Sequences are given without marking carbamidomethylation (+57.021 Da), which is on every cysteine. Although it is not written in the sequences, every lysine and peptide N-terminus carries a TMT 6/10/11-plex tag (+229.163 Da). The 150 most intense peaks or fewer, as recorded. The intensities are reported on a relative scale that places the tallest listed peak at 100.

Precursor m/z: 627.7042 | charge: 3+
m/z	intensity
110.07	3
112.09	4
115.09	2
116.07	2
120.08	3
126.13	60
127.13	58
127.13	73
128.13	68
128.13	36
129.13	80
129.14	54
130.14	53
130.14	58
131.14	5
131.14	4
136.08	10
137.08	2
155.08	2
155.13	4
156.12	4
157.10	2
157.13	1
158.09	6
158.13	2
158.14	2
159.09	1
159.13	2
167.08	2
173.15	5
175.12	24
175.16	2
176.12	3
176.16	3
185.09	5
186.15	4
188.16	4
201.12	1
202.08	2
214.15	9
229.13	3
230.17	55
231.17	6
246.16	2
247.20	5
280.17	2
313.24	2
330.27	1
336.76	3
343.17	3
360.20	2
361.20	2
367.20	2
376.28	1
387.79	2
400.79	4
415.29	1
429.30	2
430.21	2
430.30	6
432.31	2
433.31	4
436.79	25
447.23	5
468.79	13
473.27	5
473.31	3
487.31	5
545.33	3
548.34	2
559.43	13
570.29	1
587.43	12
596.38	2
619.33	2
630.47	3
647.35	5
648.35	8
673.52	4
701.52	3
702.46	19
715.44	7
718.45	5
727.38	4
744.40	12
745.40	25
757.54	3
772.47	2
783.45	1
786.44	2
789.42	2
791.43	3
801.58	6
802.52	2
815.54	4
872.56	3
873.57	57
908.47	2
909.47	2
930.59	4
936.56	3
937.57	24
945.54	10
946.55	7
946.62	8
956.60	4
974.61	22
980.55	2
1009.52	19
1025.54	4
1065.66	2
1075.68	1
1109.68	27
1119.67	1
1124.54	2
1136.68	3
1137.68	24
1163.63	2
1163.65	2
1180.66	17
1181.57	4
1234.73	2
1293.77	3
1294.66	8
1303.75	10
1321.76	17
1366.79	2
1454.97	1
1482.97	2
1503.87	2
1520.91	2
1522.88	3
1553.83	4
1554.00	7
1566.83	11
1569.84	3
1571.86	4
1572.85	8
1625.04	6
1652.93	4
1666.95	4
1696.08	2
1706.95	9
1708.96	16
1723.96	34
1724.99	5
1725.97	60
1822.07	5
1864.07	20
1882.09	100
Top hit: KDGADFAKWR [strong]
Precursor error: +1.6 ppm | Share of listed intensity explained: 46% | Bond coverage: 6 of 9 | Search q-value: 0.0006
Fragment matches:
  175.12 y1
  361.20 y2
  936.56 y5
  468.79 y5++
  587.43 b1
  702.46 b2
  945.54 b5
  473.27 b5++
  1163.65 b7
  1520.91 b8
  158.09 y1-NH3
  772.47 y4-NH3
  559.43 a1
  112.09 imm(R-NH3)
  120.08 imm(F)
  159.09 imm(W)
  230.17 cleaved tag
  126.13 tag reporter
  127.13 tag reporter
  127.13 tag reporter
  128.13 tag reporter
  128.13 tag reporter
  129.13 tag reporter
  129.14 tag reporter
  130.14 tag reporter
  130.14 tag reporter
  131.14 tag reporter
  131.14 tag reporter
  176.12 y1 isotope
  231.17 cleaved tag isotope
  946.55 b5 isotope

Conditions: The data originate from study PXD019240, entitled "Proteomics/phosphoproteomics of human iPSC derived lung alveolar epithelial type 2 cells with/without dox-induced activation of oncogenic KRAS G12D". Origin (species): Homo sapiens. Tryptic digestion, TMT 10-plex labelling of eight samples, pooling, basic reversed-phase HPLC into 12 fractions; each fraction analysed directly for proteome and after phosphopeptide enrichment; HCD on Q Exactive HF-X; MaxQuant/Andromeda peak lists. Proteolysis was carried out with trypsin. Which instrument? Q Exactive HF-X. Charge deconvolution was applied to those fragments whose charge was readable.